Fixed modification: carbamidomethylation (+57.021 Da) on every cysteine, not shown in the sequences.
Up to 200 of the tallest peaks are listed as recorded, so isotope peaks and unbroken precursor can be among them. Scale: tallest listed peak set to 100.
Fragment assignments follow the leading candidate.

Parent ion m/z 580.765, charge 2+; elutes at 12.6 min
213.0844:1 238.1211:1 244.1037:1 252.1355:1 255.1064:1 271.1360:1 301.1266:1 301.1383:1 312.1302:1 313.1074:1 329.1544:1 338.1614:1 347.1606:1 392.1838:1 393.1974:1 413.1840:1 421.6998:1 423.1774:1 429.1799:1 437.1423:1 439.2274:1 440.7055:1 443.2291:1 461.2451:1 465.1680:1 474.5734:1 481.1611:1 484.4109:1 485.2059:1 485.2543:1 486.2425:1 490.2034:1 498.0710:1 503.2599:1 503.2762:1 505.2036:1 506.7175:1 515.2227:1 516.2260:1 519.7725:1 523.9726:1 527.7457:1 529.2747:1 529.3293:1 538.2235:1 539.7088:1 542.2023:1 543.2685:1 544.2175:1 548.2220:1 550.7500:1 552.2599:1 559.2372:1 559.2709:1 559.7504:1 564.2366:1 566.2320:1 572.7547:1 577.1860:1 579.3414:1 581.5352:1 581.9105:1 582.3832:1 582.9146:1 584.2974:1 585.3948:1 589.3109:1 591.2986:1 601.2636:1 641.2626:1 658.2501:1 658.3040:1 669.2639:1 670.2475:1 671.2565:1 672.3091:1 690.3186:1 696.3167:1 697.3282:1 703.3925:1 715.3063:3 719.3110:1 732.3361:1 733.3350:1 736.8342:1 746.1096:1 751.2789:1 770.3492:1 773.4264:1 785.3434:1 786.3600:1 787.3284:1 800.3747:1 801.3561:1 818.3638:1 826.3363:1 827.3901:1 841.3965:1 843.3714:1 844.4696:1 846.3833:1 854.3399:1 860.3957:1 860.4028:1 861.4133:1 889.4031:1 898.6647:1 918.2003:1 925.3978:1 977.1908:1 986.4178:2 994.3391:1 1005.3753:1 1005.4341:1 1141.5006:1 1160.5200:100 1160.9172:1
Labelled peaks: 347.1606: y3 +GDR | 503.2599: y4 +R | 338.1614: y6++ +GD | 732.3361: y7 +G | 860.4028: y8 +Q | 552.2599: y10++ +GW | 301.1266: b3 +GGW | 429.1799: b4 +Q | 658.2501: b7 +GGD | 986.4178: b10 +RGD | 329.1544: y3-H2O | 485.2543: y4-H2O | 486.2425: y4-NH3 | 601.2636: y5-NH3 | 301.1383: y5-NH3++ | 715.3063: y7-NH3 | 843.3714: y8-NH3 | 421.6998: y8-H2O++ | 515.2227: y9-NH3++ | 854.3399: b9-NH3 | 1160.5200: precursor | 861.4133: y8 isotope
Putative IDs:
1. GGWQGGDRGDR [0.90]
Modified residues: none; Elemental formula: C46H69N19O17; Explained intensity: 75%; Cleavages seen: 7 of 10; Neutral mass: 1159.515 Da; Order taken from the database: G2-W3, G6-D7, G9-D10

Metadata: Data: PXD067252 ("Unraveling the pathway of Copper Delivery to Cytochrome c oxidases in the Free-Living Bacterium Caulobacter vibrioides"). Source organism: Caulobacter vibrioides NA1000. Conditions of this sample: strain: NA1000; material: whole cells. Peptides were produced with trypsin as the protease. Tandem mass spectra were obtained on timsTOF Pro.